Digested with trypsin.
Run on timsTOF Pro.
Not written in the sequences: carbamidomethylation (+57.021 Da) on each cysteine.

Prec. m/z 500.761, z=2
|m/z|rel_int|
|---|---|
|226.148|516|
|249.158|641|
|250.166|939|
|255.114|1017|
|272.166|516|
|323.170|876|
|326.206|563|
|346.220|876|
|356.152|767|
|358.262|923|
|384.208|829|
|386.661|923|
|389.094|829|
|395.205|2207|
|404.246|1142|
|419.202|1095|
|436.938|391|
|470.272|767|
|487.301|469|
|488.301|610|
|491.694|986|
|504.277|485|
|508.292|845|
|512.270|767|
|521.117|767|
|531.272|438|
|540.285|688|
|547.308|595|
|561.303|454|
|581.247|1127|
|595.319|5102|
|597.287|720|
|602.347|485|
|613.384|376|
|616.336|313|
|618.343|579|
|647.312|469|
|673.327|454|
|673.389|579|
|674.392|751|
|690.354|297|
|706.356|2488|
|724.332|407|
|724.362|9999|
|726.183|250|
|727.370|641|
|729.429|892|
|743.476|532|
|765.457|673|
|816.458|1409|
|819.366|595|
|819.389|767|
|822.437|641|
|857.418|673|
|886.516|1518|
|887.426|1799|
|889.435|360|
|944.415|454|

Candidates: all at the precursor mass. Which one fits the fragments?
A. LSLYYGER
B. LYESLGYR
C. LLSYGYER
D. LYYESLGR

Best fit: B
How many b and y ions match? 1 for A, 5 for B, 1 for C and 3 for D.

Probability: 0.99
Peak annotations:
- a_2, 249.158
- y_3, 395.205
- y_4, 508.292
- y_5, 595.319
- y_6-H2O, 706.356
- y_6, 724.362
- y_7, 887.426